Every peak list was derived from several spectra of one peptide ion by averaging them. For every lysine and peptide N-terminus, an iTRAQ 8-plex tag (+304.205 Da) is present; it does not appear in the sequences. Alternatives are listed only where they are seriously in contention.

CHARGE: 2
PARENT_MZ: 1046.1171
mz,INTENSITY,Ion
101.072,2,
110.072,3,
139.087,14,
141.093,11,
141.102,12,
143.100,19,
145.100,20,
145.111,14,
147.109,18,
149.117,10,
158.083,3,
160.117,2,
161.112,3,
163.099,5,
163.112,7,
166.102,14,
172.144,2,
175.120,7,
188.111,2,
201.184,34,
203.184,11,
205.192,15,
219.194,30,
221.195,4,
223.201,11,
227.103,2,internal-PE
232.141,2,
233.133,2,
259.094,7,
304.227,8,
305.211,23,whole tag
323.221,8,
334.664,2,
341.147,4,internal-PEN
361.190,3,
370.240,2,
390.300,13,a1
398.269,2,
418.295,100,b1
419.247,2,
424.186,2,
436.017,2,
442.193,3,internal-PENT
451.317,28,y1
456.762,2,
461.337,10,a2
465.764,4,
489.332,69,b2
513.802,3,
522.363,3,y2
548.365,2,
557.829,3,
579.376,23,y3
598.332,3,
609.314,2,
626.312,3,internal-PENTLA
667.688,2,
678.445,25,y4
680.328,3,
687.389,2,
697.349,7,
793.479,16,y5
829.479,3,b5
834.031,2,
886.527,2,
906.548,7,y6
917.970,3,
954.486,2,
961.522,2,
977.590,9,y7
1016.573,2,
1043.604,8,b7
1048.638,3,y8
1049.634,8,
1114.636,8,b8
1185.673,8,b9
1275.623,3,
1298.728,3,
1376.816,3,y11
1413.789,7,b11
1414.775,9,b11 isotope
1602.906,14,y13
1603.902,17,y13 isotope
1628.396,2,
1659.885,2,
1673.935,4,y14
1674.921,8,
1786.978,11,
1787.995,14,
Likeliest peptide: LAPENTLAAIDVGAK 99%
Modifications: only the fixed ones
Calculated mass: 2090.2197 Da

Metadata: The sample was obtained from Escherichia coli. Acquired with HCD fragmentation.